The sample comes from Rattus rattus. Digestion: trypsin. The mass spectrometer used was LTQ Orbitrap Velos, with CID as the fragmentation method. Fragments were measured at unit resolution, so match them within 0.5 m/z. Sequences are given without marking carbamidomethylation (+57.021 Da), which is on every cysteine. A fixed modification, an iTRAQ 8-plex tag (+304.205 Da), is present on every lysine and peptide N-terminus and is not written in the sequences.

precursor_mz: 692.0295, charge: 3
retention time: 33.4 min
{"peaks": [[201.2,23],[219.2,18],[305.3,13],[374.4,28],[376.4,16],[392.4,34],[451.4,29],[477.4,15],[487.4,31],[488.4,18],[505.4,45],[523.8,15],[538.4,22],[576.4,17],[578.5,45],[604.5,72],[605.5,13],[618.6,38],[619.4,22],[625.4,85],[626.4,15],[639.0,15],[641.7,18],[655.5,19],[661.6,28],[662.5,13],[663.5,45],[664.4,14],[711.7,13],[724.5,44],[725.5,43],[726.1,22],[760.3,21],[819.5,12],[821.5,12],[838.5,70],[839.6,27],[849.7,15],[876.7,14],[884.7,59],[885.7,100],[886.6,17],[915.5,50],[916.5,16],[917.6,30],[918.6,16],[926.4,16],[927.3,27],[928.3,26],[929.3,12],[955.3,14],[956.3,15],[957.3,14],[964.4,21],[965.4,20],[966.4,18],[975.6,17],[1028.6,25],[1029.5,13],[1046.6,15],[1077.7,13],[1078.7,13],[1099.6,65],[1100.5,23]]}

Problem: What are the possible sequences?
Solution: SYCAEIAHNVSSK 99%

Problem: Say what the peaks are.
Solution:
m/z 451.4: y1
m/z 538.4: y2
m/z 625.4: y3
m/z 724.5: y4
m/z 838.5: y5
m/z 975.6: y6
m/z 1046.6: y7
m/z 523.8: y7²⁺
m/z 392.4: b1
m/z 915.5: b5
m/z 1028.6: b6
m/z 1099.6: b7
m/z 618.6: b8²⁺
m/z 821.5: y5-NH3
m/z 626.4: y3+i
m/z 839.6: y5+i
m/z 916.5: b5+i
m/z 1029.5: b6+i
m/z 1100.5: b7+i

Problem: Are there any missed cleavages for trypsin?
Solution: Zero missed sites.

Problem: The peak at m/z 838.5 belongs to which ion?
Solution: m/z 838.5 is y5: the last 5 residues (NVSSK), charge 1+.

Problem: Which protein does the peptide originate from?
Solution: Large ribosomal subunit protein eL32 (Rpl32, P62912, Rattus norvegicus), residues 94 to 106; number of other genes with the same peptide: 5.

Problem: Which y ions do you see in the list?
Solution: y1, y2, y3, y4, y5, y6 and y7.